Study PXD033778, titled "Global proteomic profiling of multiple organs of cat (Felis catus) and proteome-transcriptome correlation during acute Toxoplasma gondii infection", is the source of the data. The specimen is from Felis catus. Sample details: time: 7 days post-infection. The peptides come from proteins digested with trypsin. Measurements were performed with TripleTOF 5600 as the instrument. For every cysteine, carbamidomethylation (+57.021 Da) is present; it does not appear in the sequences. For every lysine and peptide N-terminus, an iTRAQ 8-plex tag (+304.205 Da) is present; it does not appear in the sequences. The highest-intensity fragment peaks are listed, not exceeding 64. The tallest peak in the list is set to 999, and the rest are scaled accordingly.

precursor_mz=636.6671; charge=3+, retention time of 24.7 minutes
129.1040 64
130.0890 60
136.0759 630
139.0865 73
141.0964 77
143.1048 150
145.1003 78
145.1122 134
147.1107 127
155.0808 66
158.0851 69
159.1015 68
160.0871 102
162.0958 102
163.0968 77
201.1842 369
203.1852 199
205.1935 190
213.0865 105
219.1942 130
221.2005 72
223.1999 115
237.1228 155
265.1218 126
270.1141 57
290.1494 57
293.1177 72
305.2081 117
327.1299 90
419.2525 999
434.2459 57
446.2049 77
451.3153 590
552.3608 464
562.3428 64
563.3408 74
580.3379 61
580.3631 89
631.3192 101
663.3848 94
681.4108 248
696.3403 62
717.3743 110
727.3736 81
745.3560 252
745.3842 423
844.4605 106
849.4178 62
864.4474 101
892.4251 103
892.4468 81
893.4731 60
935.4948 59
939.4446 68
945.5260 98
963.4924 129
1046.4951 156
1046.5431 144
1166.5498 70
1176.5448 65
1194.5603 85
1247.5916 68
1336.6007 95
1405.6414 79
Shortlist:
  NPDGGFATYETK (prob. 99%)
Mods: only the fixed ones | Chemical formula: C71[13C]14H130N20[15N]2O27 | Monoisotopic mass: 1906.9886 Da | Precursor error: -4.8 ppm | Matched intensity: 47% | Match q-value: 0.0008 | From protein: Terpene cyclase/mutase family member (LSS, A0ABI8AEY0) | Taxon: Felis catus | Measured neutral mass: 1906.979 Da
Labelled peaks:
- imm Y, 136.0759
- internal PD, 213.0865
- internal PDGG, 327.1299
- b(1), 419.2525
- y(1), 451.3153
- y(2), 552.3608
- y(3)-18, 663.3848
- y(3), 681.4108
- b(5)-18, 727.3736
- b(5), 745.3842
- y(4), 844.4605
- a(6), 864.4474
- b(6), 892.4468
- a(7), 935.4948
- y(5), 945.5260
- b(7), 963.4924